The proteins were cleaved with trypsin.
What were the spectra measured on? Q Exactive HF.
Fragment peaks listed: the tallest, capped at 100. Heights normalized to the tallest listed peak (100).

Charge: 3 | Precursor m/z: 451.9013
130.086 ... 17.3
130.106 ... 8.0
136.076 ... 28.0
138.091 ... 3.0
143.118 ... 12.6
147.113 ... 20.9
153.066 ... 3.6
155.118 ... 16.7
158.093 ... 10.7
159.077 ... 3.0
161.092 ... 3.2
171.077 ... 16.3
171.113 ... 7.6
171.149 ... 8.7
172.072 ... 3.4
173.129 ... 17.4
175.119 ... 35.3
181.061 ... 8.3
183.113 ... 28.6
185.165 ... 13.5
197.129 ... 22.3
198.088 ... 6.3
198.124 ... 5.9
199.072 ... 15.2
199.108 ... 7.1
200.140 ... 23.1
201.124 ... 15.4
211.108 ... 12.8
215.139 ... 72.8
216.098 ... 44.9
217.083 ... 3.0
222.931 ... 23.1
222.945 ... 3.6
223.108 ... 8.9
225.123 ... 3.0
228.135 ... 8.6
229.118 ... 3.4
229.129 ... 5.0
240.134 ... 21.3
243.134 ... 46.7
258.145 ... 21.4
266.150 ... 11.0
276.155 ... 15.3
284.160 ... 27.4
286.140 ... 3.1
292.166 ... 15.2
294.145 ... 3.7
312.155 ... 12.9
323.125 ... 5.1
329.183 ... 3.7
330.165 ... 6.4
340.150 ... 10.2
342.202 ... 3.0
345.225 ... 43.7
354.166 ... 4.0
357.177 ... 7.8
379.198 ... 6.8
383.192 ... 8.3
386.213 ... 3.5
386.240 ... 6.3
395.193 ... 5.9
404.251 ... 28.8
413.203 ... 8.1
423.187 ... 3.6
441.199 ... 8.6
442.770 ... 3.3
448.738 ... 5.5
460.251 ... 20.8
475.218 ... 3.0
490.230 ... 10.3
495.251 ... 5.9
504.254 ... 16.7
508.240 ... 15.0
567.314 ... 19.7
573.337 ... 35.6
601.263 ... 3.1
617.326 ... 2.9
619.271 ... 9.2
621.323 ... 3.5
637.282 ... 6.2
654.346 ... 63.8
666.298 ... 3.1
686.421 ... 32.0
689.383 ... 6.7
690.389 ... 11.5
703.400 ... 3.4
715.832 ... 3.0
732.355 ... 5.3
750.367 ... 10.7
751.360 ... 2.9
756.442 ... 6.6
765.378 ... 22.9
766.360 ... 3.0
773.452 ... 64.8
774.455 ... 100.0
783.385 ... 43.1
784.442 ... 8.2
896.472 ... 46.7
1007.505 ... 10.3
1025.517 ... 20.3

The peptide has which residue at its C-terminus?
K = lysine.

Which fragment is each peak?
147.11: y1 +K, 276.16: y2 +E, 404.25: y3 +K, 567.31: y4 +Y, 284.16: y4++, 654.35: y5 +S, 783.39: y6 +E, 896.47: y7 +L, 448.74: y7++, 1025.52: y8 +E, 216.10: b2 +TN, 329.18: b3 +L, 130.09: y1-NH3, 258.15: y2-H2O, 386.24: y3-H2O, 765.38: y6-H2O, 766.36: y6-NH3, 383.19: y6-H2O++, 1007.51: y8-H2O, 504.25: y8-H2O++, 198.09: b2-H2O, 199.07: b2-NH3, 312.16: b3-NH3, 441.20: b4-NH3, 330.17: internal LES, 357.18: internal NLE, 379.20: internal SYK, 508.24: internal ESYK, 136.08: imm(Y)

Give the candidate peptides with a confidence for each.
#1 TNLELESYKEK (confidence 99%)

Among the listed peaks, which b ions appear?
b2 and b3.

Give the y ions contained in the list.
y1, y2, y3, y4, y5, y6, y7 and y8.